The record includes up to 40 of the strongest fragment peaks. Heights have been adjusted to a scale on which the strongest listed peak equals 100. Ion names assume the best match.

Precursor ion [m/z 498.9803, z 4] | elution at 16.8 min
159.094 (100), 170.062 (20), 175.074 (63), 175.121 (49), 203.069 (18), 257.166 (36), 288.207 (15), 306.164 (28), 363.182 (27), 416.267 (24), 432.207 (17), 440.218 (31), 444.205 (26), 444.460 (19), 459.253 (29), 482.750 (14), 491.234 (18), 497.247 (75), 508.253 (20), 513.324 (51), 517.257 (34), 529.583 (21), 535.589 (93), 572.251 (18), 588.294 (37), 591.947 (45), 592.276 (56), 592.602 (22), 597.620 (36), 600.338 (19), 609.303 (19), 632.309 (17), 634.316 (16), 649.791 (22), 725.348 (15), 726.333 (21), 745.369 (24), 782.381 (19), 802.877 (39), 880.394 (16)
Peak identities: 175.121 -> y1 +R, 459.253 -> y3 +HF, 588.294 -> y4 +E, 725.348 -> y5 +H, 363.182 -> y5++, 782.381 -> y6 +G, 440.218 -> y7++ +P, 517.257 -> y9++ +PG, 745.369 -> y13++, 497.247 -> y13+++, 802.877 -> y14++ +D, 535.589 -> y14+++, 597.620 -> y15+++ +W, 203.069 -> b2 +DS, 508.253 -> y9-H2O++, 175.074 -> a2, 159.094 -> imm. W
Interpretation: DSWDGNREPGPGHEHFR 0.99
Mods: none | Calculated monoisotopic mass: 1991.8623 Da | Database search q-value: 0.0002 | Termini: one end was not made by the enzyme | Order not shown by the fragments: D1-S2, G5-E8, P9-G10, H15-F16

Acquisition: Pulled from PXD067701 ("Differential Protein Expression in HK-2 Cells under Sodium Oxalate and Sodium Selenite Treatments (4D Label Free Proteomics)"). Sample species: Homo sapiens. Sample conditions: strain: HK-2; material: cells. The peptides result from digestion with trypsin. MS2 spectra: HCD, acquired on Q Exactive.